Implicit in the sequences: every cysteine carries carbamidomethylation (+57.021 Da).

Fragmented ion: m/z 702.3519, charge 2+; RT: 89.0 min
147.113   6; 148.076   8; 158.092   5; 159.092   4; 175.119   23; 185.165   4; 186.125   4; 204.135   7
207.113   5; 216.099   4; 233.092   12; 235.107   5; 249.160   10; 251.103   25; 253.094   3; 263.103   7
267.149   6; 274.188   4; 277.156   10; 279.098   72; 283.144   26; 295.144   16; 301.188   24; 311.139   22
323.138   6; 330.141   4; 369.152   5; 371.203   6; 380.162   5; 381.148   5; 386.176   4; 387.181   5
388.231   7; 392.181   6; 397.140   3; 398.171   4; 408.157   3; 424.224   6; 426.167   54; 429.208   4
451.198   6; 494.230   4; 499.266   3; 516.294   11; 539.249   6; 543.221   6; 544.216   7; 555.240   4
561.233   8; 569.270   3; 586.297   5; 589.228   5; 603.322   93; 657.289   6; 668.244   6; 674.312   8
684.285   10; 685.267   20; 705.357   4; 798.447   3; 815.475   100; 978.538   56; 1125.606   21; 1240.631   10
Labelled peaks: 175.119 y1 +R, 274.188 y2 +V, 388.231 y3 +N, 516.294 y4 +Q, 603.322 y5 +S, 815.475 y7 +LV, 978.538 y8 +Y, 1125.606 y9 +F, 1240.631 y10 +D, 279.098 b2 +YD, 426.167 b3 +F, 589.228 b4 +Y, 158.092 y1-NH3, 371.203 y3-NH3, 499.266 y4-NH3, 586.297 y5-NH3, 798.447 y7-NH3, 408.157 b3-H2O, 251.103 a2, 398.171 a3, 561.233 a4, 216.099 int(SQ), 235.107 int(DF-CO), 249.160 int(YL-CO), 263.103 int(DF), 277.156 int(YL), 283.144 int(FY-CO), 311.139 int(FY), 330.141 int(SQN), 424.224 int(FYL), 429.208 int(VSQN), 539.249 int(DFYL)
Putative peptide: YDFYLVSQNVR
Reliability: secure
Elemental formula: C65H94N16O19
Calculated mass: 1402.6881 Da
Precursor mass error: +0.8 ppm
Share of listed intensity explained: 74%
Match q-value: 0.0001
Residues the ladder does not order: L5-V6

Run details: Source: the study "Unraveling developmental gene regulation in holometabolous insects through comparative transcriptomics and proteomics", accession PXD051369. The analysed material came from Bombyx mori. The sample: material: whole animal; time: egg, freshly laid (white); stage: egg. The digestion used trypsin. Fragmentation by HCD; spectra measured on Orbitrap Exploris 480.